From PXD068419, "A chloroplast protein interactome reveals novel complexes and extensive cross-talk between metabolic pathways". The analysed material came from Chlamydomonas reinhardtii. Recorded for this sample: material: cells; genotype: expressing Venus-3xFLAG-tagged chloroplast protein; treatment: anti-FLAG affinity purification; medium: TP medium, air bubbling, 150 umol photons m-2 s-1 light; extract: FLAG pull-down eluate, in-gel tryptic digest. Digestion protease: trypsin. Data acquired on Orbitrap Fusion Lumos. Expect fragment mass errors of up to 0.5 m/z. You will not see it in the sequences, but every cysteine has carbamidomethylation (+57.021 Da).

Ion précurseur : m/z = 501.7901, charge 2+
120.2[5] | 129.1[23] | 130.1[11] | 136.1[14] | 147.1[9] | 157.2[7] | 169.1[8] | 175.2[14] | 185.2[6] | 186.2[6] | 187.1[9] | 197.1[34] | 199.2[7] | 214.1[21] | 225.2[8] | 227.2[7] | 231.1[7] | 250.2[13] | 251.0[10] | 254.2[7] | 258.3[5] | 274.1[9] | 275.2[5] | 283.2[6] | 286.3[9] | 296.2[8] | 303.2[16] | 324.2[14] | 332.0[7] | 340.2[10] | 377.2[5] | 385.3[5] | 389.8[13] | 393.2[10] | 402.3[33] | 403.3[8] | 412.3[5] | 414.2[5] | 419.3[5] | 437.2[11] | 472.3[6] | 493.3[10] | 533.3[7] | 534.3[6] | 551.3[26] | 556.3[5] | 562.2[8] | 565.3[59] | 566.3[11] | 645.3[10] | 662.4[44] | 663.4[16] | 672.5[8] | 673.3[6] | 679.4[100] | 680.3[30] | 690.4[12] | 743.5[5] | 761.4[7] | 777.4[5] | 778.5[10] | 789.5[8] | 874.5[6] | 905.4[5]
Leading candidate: [-17.0265]-QLVNYVRK
ID confidence: 99%
Close rivals: none found
PTMs: cyclisation to pyroglutamate on the N-terminus
Elemental formula: C46H75N13O12
Calculated monoisotopic mass: 1001.5658 Da
Error: -0.2 ppm
Explained intensity: 60%
Bond coverage: 6 of 7
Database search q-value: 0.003
Species: Chlamydomonas reinhardtii
Precursor neutral mass: 1001.566 Da
Order taken from the database: Q1-L2
Fragment ions: [(679.4, "y5"), (565.3, "y4"), (662.4, "y5-17"), (197.1, "a2"), (402.3, "y3"), (680.3, "y5 13C"), (129.1, "y1-18"), (663.4, "y5-17 13C"), (303.2, "y2"), (324.2, "b3"), (136.1, "immonium Y"), (389.8, "y6^2"), (566.3, "y4 13C"), (778.5, "y6"), (340.2, "y5^2"), (286.3, "y2-17"), (147.1, "y1"), (296.2, "a3"), (403.3, "y3 13C"), (225.2, "b2"), (761.4, "y6-17"), (874.5, "y7-17"), (283.2, "y4^2"), (385.3, "y3-17")]